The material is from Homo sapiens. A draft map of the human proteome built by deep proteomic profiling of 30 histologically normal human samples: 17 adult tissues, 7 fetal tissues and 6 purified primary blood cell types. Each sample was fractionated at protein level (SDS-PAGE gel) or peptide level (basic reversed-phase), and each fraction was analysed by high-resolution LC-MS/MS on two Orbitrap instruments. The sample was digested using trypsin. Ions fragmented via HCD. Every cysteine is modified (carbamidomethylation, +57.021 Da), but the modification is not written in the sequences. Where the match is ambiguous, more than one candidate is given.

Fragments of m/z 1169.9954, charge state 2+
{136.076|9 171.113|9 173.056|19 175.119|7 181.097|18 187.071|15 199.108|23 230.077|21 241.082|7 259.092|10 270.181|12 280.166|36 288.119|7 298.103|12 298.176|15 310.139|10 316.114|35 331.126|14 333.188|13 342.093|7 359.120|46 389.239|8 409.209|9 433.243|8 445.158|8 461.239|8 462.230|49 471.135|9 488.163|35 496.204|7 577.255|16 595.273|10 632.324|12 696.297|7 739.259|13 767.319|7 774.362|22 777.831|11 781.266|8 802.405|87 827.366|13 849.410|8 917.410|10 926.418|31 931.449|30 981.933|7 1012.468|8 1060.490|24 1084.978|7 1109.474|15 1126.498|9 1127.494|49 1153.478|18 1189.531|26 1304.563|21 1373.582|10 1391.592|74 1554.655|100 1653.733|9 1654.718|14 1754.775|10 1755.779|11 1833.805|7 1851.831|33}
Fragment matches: y1 +R 175.119, y3 +SA 333.188, y4 +E 462.230, y5 +D 577.255, y7 +PK 802.405, y8 +E 931.449, y9 +E 1060.490, y10 +E 1189.531, y10^2+ 595.273, y11 +D 1304.563, y12 +S 1391.592, y12^2+ 696.297, y13 +Y 1554.655, y13^2+ 777.831, y14 +V 1653.733, y14^2+ 827.366, y15 +T 1754.775, y16 +P 1851.831, y16^2+ 926.418, b1 +[+43.0058]-E 173.056, b2 +G 230.077, b3 +E 359.120, b4 +E 488.163, y12-H2O 1373.582, y16-H2O 1833.805, y16-H2O^2+ 917.410, y17-H2O^2+ 981.933, b7-H2O 767.319, a3 331.126, PT-CO internal 171.113, PT-H2O internal 181.097, GE internal 187.071, PT internal 199.108, EE-H2O internal 241.082, EE internal 259.092, PTV-H2O internal 280.166, ESA internal 288.119, GEE-H2O internal 298.103, PTV internal 298.176, GEE internal 316.114, PTVY internal 461.239, Imm-Y 136.076, y15 isotope 1755.779
Proposed sequence: [+43.0058]-EGEEPTVYSDEEEPKDESAR
Confidence in the match: almost certain
Modifications: carbamylation on the N-terminus | Elemental formula: C95H143N25O44 | Theoretical neutral mass: 2337.9721 Da | Mass error: +1.8 ppm | Intensity explained: 79% | Protein: Membrane-associated progesterone receptor component 1 (PGRMC1, O00264) | Precursor neutral mass: 2337.976 Da | Residues whose order the peaks leave open: P14-K15, S18-A19